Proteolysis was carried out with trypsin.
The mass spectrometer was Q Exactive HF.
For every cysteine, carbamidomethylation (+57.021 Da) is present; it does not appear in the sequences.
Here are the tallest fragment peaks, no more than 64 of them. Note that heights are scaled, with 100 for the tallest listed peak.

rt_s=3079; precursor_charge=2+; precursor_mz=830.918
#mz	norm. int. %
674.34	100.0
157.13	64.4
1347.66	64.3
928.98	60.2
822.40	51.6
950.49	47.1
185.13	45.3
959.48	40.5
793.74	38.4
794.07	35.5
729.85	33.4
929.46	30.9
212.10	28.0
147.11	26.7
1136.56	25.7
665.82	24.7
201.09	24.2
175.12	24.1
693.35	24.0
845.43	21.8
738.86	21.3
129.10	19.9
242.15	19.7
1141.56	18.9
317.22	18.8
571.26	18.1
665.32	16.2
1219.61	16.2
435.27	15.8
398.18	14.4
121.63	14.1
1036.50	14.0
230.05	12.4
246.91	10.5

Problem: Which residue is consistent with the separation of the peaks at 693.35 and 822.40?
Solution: The gap comes to 129.05. The residue that fits is glutamate (E), residue mass 129.04.

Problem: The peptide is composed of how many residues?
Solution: 13 residues.

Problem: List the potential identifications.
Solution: ALEPNWKEEEIFR (prob. 99%)

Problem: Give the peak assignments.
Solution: {"y1+": 175.12, "y3+": 435.27, "y5+": 693.35, "y6+": 822.40, "y7+": 950.49, "y8+": 1136.56, "y10+": 1347.66, "y10++": 674.34, "y11++": 738.86, "b2+": 185.13, "y10-H2O++": 665.32, "y10-NH3++": 665.82, "y11-H2O++": 729.85, "a2+": 157.13, "internal PN": 212.10, "internal PNW": 398.18}

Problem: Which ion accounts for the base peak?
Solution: At m/z 674.34: y10++, corresponding to the last 10 residues (PNWKEEEIFR), charge 2+.